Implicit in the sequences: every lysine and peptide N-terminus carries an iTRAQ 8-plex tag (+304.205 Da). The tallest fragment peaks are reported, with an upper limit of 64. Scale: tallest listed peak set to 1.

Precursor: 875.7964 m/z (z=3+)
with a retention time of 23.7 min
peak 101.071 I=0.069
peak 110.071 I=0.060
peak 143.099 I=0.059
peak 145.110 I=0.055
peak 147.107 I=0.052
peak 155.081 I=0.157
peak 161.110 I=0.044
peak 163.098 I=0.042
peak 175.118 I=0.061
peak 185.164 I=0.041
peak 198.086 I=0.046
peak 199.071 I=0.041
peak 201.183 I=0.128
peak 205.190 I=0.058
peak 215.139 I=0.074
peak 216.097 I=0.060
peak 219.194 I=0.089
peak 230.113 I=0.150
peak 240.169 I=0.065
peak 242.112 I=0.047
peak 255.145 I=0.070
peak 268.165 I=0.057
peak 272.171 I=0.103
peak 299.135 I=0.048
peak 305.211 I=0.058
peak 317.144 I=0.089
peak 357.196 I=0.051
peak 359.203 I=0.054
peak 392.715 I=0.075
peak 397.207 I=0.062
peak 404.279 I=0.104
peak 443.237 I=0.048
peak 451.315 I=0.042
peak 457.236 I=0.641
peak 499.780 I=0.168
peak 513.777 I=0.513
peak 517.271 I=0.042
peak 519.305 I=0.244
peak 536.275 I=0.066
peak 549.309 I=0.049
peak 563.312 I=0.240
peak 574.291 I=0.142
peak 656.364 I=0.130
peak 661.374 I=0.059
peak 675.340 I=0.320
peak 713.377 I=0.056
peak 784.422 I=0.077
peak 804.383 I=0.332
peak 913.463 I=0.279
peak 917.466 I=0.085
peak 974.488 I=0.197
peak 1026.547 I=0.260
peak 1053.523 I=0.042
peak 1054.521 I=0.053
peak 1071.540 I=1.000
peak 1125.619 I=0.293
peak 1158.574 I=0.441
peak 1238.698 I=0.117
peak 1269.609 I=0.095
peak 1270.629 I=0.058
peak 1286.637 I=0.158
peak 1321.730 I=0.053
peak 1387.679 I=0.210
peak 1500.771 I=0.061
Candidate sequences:
1) VDHGAEIVITQSPGIETGGTSPR - very high
PTMs: only the fixed ones
Elemental formula: C105[13C]7H185N32[15N]O39
Theoretical neutral mass: 2624.3713 Da
Bond coverage: 21 of 22
Protein's organism: Acanthochromis polyacanthus
Measured neutral mass: 2624.367 Da
Stretches of unproven order: G19-T20
Marked peaks: 1071.540 y_11, 457.236 b_6^2, 513.777 b_7^2, 1158.574 y_12, 804.383 y_8, 675.340 y_7, 1125.619 b_8, 913.463 b_6, 1026.547 b_7, 519.305 b_2, 563.312 b_8^2, 1387.679 y_14, 974.488 y_10, 1286.637 y_13, 155.081 internal PG, 230.113 internal TQ, 574.291 y_6, 656.364 b_3, 1238.698 b_9, 404.279 b_1, 272.171 y_2, 1269.609 y_13-NH3, 317.144 internal TQS, 917.466 y_9, 784.422 b_5, 392.715 b_5^2, 215.139 internal IT, 255.145 y_2-NH3, 101.071 imm. Q, 536.275 y_11^2, 397.207 internal PGIE, 1500.771 y_15, 175.118 y_1, 110.071 imm. H, 216.097 internal QS, 661.374 b_10-H2O^2, 305.211 cleaved tag, 268.165 internal PGI, 359.203 y_3, 1054.521 y_11-NH3, 1321.730 b_10-H2O, 357.196 b_4^2, 299.135 internal TQS-H2O, 242.112 internal SPG, 198.086 internal QS-H2O, 1053.523 y_11-H2O, 517.271 y_5

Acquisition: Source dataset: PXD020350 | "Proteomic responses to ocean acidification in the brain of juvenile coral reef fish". Species of origin: Acanthochromis polyacanthus. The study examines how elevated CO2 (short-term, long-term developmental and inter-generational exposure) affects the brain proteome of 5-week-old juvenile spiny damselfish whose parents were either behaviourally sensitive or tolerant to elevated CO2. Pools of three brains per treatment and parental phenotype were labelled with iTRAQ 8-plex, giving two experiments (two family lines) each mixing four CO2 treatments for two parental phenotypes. Sample details: material: whole brain; time: juvenile, 5 weeks old; extract: protein, tryptic peptides, SCX fractionated; mixed channels: control and elevated CO2 (short-term, long-term, inter-generational) for sensitive and tolerant parental phenotypes. The enzyme used for digestion was trypsin. MS/MS acquired on Q Exactive HF.